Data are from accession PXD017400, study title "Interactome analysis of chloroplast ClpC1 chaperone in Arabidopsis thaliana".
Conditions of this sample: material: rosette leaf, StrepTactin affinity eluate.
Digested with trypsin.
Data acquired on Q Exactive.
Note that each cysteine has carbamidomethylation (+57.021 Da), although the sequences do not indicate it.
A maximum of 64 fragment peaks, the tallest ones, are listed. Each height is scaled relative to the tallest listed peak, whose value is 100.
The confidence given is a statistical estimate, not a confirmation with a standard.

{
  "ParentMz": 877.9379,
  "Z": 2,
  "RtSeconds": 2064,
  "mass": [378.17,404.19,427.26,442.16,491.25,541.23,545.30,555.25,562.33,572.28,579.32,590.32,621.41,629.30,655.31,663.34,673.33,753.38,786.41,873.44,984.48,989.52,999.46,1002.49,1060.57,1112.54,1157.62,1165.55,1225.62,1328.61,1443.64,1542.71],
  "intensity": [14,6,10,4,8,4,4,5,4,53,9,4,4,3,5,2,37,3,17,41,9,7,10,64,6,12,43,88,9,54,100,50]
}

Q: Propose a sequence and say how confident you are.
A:
  VLVDYYESLTPAGN(+0.98)GR: 95%

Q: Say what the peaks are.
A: y4 = 404.19, y6 = 572.28, y7 = 673.33, y8 = 786.41, y9 = 873.44, y10 = 1002.49, y11 = 1165.55, y12 = 1328.61, y13 = 1443.64, y14 = 1542.71, b5 = 590.32, b6 = 753.38, y6-NH3 = 555.25, y7-H2O = 655.31, y10-H2O = 984.48, a5 = 562.33, int. VDY = 378.17, int. DYY = 442.16, int. LVDY = 491.25, int. VDYY = 541.23

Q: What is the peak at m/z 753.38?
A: Ion b6 is the peak at m/z 753.38: the first 6 residues (VLVDYY), charge 1+.

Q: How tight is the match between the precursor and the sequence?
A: The calculated m/z is 877.9334, so the error is +5.1 ppm.

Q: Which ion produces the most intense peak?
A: The ion y13 accounts for m/z 1443.64: the last 13 residues (DYYESLTPAGNGR), charge 1+.

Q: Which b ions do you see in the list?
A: b5 and b6.